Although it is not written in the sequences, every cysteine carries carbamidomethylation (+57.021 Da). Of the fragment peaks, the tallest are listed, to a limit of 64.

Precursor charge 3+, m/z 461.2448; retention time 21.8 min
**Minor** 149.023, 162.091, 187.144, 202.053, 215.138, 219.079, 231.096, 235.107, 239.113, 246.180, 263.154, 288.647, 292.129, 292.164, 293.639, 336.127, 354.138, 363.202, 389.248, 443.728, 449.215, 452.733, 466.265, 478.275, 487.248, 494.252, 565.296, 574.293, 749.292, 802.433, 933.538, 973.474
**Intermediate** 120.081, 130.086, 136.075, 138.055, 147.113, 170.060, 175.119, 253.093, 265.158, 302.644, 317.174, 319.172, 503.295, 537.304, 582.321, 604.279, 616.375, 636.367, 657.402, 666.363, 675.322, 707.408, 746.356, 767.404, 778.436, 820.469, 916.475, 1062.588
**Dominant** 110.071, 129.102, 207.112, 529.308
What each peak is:
imm(H)	110.07
y1-H2O	129.10
y1-NH3	130.09
imm(Y)	136.08
y1	147.11
y2	246.18
b2	253.09
int(AGY)	292.13
b5-H2O^2+	293.64
b5^2+	302.64
b3-H2O	336.13
b3	354.14
b4-H2O	449.22
y4	466.27
b10^2+	487.25
y5	537.30
b5	604.28
y6	636.37
b6	675.32
y7	707.41
b7	746.36
y8	778.44
b9	916.48
b10	973.47
Putative peptide: DHTIHAAVAGYVK (99%)
Calculated mass: 1380.7150 Da
Intensity explained: 42%
Bonds covered: 10 of 12
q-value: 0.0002
Protein's organism: Sordaria macrospora
Probably mixed in: AM(+15.99)TEIYKPISGR (3+, m/z 461.25): y1 175.12, b2 219.08, y3 319.17, y5 529.31, y6 657.40, y7 820.47, y9 1062.59

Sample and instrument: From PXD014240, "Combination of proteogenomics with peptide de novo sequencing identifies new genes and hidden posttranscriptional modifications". This one is from Sordaria macrospora. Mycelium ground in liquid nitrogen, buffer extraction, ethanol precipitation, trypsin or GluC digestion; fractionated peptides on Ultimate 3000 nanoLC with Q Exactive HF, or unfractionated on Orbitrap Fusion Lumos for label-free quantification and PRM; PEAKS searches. The peptides come from proteins digested with trypsin.